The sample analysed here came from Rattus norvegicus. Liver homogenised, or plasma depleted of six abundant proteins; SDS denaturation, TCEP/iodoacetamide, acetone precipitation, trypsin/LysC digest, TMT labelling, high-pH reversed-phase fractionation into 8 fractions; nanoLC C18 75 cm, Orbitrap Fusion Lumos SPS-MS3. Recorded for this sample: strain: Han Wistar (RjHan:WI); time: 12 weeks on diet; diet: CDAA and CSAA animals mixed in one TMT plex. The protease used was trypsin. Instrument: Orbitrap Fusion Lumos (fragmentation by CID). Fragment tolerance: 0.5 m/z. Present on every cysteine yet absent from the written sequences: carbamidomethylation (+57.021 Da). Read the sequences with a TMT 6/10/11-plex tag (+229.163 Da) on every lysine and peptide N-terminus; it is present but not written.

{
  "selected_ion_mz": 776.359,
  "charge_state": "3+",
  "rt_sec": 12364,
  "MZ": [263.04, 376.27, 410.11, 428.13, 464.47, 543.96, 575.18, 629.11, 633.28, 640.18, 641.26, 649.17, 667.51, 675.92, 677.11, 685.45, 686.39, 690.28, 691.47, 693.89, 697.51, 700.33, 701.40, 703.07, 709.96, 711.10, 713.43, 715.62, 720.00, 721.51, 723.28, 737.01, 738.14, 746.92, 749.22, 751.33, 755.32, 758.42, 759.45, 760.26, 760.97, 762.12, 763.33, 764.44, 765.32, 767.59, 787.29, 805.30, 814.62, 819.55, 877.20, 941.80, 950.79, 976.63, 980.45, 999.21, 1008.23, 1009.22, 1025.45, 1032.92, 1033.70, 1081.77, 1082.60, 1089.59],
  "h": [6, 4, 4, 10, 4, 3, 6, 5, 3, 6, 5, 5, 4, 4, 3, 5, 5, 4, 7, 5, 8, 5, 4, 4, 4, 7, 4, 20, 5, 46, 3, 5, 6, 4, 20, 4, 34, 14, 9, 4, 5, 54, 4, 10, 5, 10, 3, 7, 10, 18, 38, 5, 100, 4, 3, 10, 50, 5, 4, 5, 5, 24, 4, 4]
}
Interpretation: AGLQSLEASGHLEDDFDM(ox)F (99%)
Molecular formula: C98[13C]4H152N23[15N]O36S
Bond coverage: 9 of 18
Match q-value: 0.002
Protein match: Target of myb1 homolog (Chicken), isoform CRA_a (Tom1, A6JY95)
Location: 351-369
Measured neutral mass: 2326.055 Da
Specificity: one end was not made by the enzyme
Residues whose order the peaks leave open: A1-S5, L6-E7, A8-L12
Ion assignments: 410.11: y3-H2O; 428.13: y3; 575.18: y4; 686.39: b5; 690.28: y5; 697.51: b12++; 700.33: y12++; 762.12: b13++; 787.29: y6-H2O; 805.30: y6; 819.55: b14++; 877.20: b15++; 950.79: b16++; 1008.23: b17++; 1081.77: b18++